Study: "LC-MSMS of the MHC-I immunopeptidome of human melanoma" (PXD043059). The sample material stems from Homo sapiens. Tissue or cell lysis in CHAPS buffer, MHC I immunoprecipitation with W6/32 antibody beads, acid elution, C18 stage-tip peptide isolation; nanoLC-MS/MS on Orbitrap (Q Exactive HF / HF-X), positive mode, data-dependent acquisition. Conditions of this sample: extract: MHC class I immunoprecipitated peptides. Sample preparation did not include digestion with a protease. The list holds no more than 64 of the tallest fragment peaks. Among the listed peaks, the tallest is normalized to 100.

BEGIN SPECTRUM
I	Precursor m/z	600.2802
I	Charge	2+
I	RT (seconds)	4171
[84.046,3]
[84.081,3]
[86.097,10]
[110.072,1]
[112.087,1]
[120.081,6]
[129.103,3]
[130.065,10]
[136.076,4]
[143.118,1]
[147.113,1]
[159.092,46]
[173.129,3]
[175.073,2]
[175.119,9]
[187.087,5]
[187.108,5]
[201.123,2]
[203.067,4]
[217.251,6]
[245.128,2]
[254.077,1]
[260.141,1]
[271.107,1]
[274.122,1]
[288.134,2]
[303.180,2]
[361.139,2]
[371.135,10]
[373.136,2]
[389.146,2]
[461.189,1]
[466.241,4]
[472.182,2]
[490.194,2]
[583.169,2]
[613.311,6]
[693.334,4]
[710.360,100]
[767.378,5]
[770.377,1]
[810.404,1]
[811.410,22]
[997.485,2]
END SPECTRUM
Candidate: DSWTPFYQR (firm)
Elemental formula: C56H74N14O16; Share of listed intensity explained: 78%; Bonds covered: 7 of 8; Protein: Contactin-associated protein 1 (CNTNAP1, P78357); Stretches of unproven order: D1-S2
Annotated peaks: 84.046 is immonium Q-NH3, 112.087 is immonium R-NH3, 120.081 is immonium F, 136.076 is immonium Y, 159.092 is immonium W, 175.073 is a2, 175.119 is y1, 203.067 is b2, 245.128 is internal PF, 260.141 is internal WT-CO, 288.134 is internal WT, 303.180 is y2, 371.135 is b3-H2O, 389.146 is b3, 466.241 is y3, 472.182 is b4-H2O, 490.194 is b4, 613.311 is y4, 693.334 is y5-NH3, 710.360 is y5, 811.410 is y6, 997.485 is y7